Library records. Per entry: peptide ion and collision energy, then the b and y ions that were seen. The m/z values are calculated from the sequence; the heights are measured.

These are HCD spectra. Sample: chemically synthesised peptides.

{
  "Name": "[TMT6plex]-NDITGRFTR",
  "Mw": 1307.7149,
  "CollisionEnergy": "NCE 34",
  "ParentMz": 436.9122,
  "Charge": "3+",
  "peakList": {"175.119": [0.15, "y1"], "276.167": [0.03, "y2"], "318.682": [0.04, "y5^2+"], "344.213": [0.10, "b1"], "369.206": [0.04, "y6^2+"], "423.235": [0.13, "y3"], "425.748": [1.00, "y7^2+"], "443.751": [0.08, "b6^2+"], "459.240": [0.99, "b2"], "483.262": [0.04, "y8^2+"], "517.285": [0.01, "b7^2+"], "567.809": [0.08, "b8^2+"], "572.324": [0.13, "b3"], "636.358": [0.02, "y5"], "673.372": [0.02, "b4"], "730.393": [0.01, "b5"]}
}

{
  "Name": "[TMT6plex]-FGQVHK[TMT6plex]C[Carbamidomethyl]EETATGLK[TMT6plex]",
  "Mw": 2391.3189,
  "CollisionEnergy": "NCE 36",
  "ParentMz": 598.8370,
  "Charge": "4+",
  "peakList": {"245.184": [0.04, "y2^2+"], "376.276": [1.00, "y1"], "377.239": [0.04, "b1"], "385.906": [0.14, "b6^3+"], "399.727": [0.14, "b5^2+"], "434.260": [0.05, "b2"], "439.250": [0.18, "b7^3+"], "482.264": [0.53, "b8^3+"], "489.360": [0.31, "y2"], "525.278": [0.88, "b9^3+"], "546.381": [0.99, "y3"], "558.961": [0.53, "b10^3+"], "562.319": [0.42, "b3"], "577.987": [0.28, "y11^3+"], "578.356": [0.30, "b6^2+"], "582.640": [0.27, "b11^3+"], "616.322": [0.05, "b12^3+"], "635.329": [0.15, "b13^3+"], "647.429": [0.76, "y4"], "658.371": [0.04, "b7^2+"], "661.387": [0.39, "b4"], "718.466": [0.26, "y5"], "722.892": [0.11, "b8^2+"], "787.414": [0.24, "b9^2+"], "797.947": [0.21, "y10^2+"], "798.446": [0.23, "b5"], "819.514": [0.17, "y6"], "837.937": [0.14, "b10^2+"], "866.477": [0.13, "y11^2+"], "873.456": [0.15, "b11^2+"], "948.556": [0.05, "y7"], "952.490": [0.10, "b13^2+"], "1237.630": [0.05, "y9"]}
}

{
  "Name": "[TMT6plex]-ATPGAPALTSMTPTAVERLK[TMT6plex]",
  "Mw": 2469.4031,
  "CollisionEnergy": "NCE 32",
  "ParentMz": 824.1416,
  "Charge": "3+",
  "peakList": {"301.207": [0.47, "b1"], "323.234": [0.31, "y3^2+"], "376.276": [0.40, "y1"], "402.255": [1.00, "b2"], "472.808": [0.04, "y6^2+"], "489.360": [0.10, "y2"], "556.329": [0.09, "b4"], "571.858": [0.57, "y8^2+"], "622.382": [0.30, "y9^2+"], "627.366": [0.84, "b5"], "645.461": [0.03, "y3"], "687.902": [0.10, "y10^2+"], "724.419": [0.07, "b6"], "731.418": [0.22, "y11^2+"], "781.942": [0.25, "y12^2+"], "795.456": [0.47, "b7"], "838.484": [0.14, "y13^2+"], "908.540": [0.20, "b8"], "922.529": [0.67, "y15^2+"], "958.048": [0.08, "y16^2+"], "986.559": [0.06, "y17^2+"], "991.533": [0.06, "b18^2+"], "1009.588": [0.11, "b9"], "1035.085": [0.98, "y18^2+"], "1048.075": [0.06, "b19^2+"], "1085.609": [0.24, "y19^2+"], "1096.620": [0.06, "b10"], "1142.709": [0.70, "y8"], "1227.661": [0.07, "b11"], "1243.757": [0.20, "y9"], "1328.708": [0.07, "b12"], "1374.798": [0.08, "y10"], "1461.830": [0.09, "y11"], "1562.877": [0.06, "y12"]}
}

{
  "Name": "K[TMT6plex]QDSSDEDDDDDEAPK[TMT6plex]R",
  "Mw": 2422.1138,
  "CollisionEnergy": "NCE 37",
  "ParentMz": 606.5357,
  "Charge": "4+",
  "peakList": {"175.119": [0.19, "y1"], "243.666": [0.06, "b2^2+"], "301.179": [0.26, "b3^2+"], "315.218": [0.18, "y3^2+"], "350.737": [0.40, "y4^2+"], "415.258": [0.69, "y5^2+"], "472.772": [0.44, "y6^2+"], "486.324": [0.48, "b2"], "530.285": [0.52, "y7^2+"], "587.799": [0.54, "y8^2+"], "601.351": [0.53, "b3"], "629.430": [0.07, "y3"], "645.312": [0.64, "y9^2+"], "688.383": [0.14, "b4"], "702.826": [1.00, "y10^2+"], "767.347": [0.66, "y11^2+"], "775.415": [0.06, "b5"], "824.860": [0.59, "y12^2+"], "868.376": [0.54, "y13^2+"], "911.892": [0.18, "y14^2+"], "969.406": [0.06, "y15^2+"]}
}

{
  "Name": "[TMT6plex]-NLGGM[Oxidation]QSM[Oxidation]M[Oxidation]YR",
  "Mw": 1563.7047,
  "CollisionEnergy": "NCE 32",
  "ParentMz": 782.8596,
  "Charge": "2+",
  "peakList": {"175.119": [0.54, "y1"], "338.182": [0.21, "y2"], "344.213": [1.00, "b1"], "457.297": [0.73, "b2"], "485.218": [0.03, "y3"], "514.319": [0.22, "b3"], "571.340": [0.20, "b4"], "611.257": [0.03, "y10^2+"], "632.253": [0.03, "y4"], "718.376": [0.34, "b5"], "846.434": [0.19, "b6"], "933.466": [0.14, "b7"], "1080.502": [0.09, "b8"], "1108.422": [0.12, "y9"], "1221.506": [0.05, "y10"], "1227.537": [0.04, "b9"], "1390.600": [0.05, "b10"]}
}

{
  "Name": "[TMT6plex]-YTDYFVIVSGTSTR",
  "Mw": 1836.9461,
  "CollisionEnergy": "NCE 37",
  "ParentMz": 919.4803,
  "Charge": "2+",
  "peakList": {"175.119": [0.33, "y1"], "276.167": [0.06, "y2"], "363.199": [0.07, "y3"], "393.234": [0.39, "b1"], "464.246": [0.04, "y4"], "494.281": [0.13, "b2"], "521.268": [0.09, "y5"], "608.300": [0.20, "y6"], "609.308": [1.00, "b3"], "707.368": [0.15, "y7"], "772.371": [0.42, "b4"], "820.452": [0.23, "y8"], "1018.508": [0.57, "b6"], "1066.589": [0.20, "y10"], "1131.592": [0.24, "b7"], "1229.652": [0.66, "y11"], "1230.661": [0.34, "b8"], "1317.693": [0.03, "b9"], "1344.679": [0.12, "y12"], "1445.727": [0.26, "y13"], "1663.842": [0.07, "b13"]}
}

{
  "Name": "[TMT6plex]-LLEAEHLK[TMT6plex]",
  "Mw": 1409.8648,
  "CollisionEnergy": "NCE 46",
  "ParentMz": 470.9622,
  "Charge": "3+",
  "peakList": {"313.713": [0.07, "y3^2+"], "343.254": [0.67, "b1"], "376.276": [0.78, "y1"], "456.338": [0.52, "b2"], "461.763": [0.02, "b6^2+"], "489.360": [0.67, "y2"], "585.381": [1.00, "b3"], "626.419": [0.06, "y3"], "656.418": [0.39, "b4"], "755.461": [0.01, "y4"], "785.461": [0.20, "b5"]}
}

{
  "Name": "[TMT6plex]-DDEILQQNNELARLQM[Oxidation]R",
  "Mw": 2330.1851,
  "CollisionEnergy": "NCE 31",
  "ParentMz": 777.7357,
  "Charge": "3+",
  "peakList": {"175.119": [0.54, "y1"], "345.197": [0.31, "b1"], "452.263": [0.23, "y7^2+"], "460.224": [0.62, "b2"], "563.297": [0.08, "y4"], "589.267": [0.54, "b3"], "702.351": [1.00, "b4"], "815.435": [0.92, "b5"], "871.970": [0.15, "y14^2+"], "884.955": [0.23, "b13^2+"], "936.491": [0.31, "y15^2+"], "941.497": [0.15, "b14^2+"], "943.493": [0.46, "b6"], "994.005": [0.23, "y16^2+"], "1005.526": [0.38, "b15^2+"], "1071.552": [0.15, "b7"], "1079.044": [0.31, "b16^2+"], "1428.680": [0.08, "b10"]}
}

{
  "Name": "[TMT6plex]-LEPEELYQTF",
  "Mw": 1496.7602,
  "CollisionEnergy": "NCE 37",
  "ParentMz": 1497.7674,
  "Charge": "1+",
  "peakList": {"166.086": [0.02, "y1"], "343.254": [0.48, "b1"], "472.297": [1.00, "b2"], "569.350": [0.07, "b3"], "698.392": [0.32, "b4"], "827.435": [0.72, "b5"], "940.519": [0.24, "b6"], "1103.582": [0.08, "b7"], "1231.641": [0.03, "b8"]}
}

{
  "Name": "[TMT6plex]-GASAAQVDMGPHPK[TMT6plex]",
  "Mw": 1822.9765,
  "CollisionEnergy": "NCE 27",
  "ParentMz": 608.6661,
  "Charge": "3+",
  "peakList": {"354.224": [0.19, "y4^2+"], "382.734": [0.19, "y5^2+"], "448.255": [1.00, "y6^2+"], "473.328": [0.56, "y2"], "587.335": [0.12, "b5"], "676.335": [0.31, "b12^2+"], "707.440": [0.06, "y4"], "715.394": [0.12, "b6"], "764.462": [0.06, "y5"], "929.489": [0.44, "b8"], "1117.551": [0.12, "b10"]}
}

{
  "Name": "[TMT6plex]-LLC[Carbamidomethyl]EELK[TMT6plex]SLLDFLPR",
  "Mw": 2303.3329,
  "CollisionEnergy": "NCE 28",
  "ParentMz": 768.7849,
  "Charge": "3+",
  "peakList": {"175.119": [0.10, "y1"], "272.172": [0.11, "y2"], "343.254": [0.32, "b1"], "385.256": [0.03, "y3"], "456.338": [0.17, "b2"], "532.324": [0.98, "y4"], "616.369": [0.01, "b3"], "647.351": [0.02, "y5"], "659.408": [0.04, "y9^2+"], "672.902": [0.16, "b7^2+"], "715.950": [0.18, "y10^2+"], "745.412": [0.07, "b4"], "760.435": [0.05, "y6"], "772.960": [0.09, "b9^2+"], "780.472": [0.08, "y11^2+"], "829.502": [0.06, "b10^2+"], "873.519": [0.02, "y7"], "874.454": [0.05, "b5"], "887.015": [1.00, "b11^2+"], "925.008": [0.05, "y13^2+"], "960.551": [0.10, "y8"], "981.550": [0.09, "y14^2+"], "1017.091": [0.11, "b13^2+"], "1065.618": [0.02, "b14^2+"]}
}